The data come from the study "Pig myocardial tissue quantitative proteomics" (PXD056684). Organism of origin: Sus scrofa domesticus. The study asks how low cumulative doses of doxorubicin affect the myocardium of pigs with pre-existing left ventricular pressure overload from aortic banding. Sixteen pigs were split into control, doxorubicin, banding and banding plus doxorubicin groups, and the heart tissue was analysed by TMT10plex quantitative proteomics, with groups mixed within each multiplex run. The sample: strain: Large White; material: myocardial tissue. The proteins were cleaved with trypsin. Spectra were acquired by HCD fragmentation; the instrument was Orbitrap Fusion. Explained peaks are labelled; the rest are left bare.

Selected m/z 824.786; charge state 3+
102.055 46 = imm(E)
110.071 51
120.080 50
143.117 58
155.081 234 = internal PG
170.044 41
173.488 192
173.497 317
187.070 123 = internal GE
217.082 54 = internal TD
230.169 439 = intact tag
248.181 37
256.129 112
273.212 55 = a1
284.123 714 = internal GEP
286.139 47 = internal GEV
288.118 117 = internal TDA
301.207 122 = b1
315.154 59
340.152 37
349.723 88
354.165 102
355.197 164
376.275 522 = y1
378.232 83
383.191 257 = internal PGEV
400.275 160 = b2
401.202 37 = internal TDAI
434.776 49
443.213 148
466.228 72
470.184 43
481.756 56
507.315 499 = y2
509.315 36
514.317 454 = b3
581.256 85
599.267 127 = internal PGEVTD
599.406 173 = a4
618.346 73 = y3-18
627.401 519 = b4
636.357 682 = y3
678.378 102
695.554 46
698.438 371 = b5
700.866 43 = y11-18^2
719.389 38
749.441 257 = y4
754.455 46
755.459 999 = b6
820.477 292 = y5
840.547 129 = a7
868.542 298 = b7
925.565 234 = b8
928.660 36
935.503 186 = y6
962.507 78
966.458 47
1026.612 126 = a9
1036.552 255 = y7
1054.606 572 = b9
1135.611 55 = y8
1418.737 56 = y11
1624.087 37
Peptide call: (+229.16)-AVNIAGIGEPGEVTDAIEMK(+229.16), 99%
Monoisotopic mass: 2471.3347 Da; Explained intensity: 80%; Bond coverage: 17 of 19; Residues whose order the peaks leave open: P10-E12